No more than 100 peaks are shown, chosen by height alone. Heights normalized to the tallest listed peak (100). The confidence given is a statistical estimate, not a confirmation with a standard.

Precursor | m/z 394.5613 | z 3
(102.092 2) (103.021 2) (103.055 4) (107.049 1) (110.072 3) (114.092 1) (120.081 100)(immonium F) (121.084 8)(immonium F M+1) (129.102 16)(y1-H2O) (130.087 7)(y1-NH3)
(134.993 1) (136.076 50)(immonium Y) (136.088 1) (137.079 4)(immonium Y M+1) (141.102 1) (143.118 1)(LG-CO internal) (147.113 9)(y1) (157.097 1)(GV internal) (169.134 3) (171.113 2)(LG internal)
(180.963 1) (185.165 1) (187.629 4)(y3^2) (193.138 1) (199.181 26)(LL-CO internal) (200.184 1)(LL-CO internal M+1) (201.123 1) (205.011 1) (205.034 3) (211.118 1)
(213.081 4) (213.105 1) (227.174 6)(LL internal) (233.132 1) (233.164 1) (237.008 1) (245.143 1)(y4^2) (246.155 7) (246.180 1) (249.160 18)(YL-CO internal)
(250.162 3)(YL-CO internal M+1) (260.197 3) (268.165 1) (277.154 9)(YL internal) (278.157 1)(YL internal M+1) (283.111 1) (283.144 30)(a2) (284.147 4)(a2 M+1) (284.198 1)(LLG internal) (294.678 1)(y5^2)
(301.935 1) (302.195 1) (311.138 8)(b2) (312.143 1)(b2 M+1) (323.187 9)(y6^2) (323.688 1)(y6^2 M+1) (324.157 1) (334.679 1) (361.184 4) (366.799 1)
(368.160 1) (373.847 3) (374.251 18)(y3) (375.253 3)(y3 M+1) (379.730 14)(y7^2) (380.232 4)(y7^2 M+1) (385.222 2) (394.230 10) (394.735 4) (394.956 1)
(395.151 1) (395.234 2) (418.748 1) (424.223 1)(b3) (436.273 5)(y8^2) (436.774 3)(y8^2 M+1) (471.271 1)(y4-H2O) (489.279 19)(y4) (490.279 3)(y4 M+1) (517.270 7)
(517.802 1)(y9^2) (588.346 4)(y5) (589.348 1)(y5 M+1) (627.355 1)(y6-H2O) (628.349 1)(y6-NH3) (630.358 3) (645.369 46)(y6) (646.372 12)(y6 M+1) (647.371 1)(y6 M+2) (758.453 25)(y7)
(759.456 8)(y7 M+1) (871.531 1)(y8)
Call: FYLLGVDARK - 0.99
Calculated monoisotopic mass: 1180.6604 Da
Precursor error: +1.4 ppm
Explained intensity: 85%
Bonds covered: 8 of 9
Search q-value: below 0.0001
Measured neutral mass: 1180.662 Da

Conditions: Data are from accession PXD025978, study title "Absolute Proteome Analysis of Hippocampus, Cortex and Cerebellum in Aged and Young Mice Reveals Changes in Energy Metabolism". The biological material was derived from Mus musculus. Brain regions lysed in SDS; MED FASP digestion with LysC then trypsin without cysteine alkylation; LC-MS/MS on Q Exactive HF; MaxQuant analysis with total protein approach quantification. Sample details: strain: C57BL/10J; extract: SDS lysate, MED FASP LysC and trypsin digest. Enzyme used for proteolysis: trypsin. Mass spectrometer: Q Exactive HF. Fragmentation method: HCD.